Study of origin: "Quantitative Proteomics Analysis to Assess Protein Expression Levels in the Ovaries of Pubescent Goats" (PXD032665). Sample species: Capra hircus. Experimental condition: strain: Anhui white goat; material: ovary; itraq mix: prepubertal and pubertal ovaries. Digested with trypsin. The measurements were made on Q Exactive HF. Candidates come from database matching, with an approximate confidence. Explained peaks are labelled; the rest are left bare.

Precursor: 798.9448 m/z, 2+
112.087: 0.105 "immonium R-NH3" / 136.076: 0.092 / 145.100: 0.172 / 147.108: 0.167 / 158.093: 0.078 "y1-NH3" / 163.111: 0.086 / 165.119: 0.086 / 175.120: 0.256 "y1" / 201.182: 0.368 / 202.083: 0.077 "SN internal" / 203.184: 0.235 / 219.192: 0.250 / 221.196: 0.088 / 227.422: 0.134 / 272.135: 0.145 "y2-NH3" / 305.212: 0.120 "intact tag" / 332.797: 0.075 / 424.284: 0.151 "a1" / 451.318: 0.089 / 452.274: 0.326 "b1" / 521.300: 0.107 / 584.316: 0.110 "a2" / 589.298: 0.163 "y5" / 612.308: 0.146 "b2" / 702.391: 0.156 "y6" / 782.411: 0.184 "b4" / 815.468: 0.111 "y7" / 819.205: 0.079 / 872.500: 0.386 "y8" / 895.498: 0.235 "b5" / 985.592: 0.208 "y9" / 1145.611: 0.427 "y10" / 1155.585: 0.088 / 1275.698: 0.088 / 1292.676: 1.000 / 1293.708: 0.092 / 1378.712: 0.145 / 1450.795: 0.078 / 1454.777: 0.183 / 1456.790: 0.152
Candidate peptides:
* [iTRAQ8plex]-FC[Carbamidomethyl]LGLLSNVNR: 99%
Elemental formula: C63[13C]7H117N20[15N]O19S | Calculated mass: 1595.8761 Da | Precursor error: -0.6 ppm | Matched intensity: 47% | Cleavages seen: 7 of 10 | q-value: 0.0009 | Observed mass: 1595.875 Da | Order not shown by the fragments: S7-N10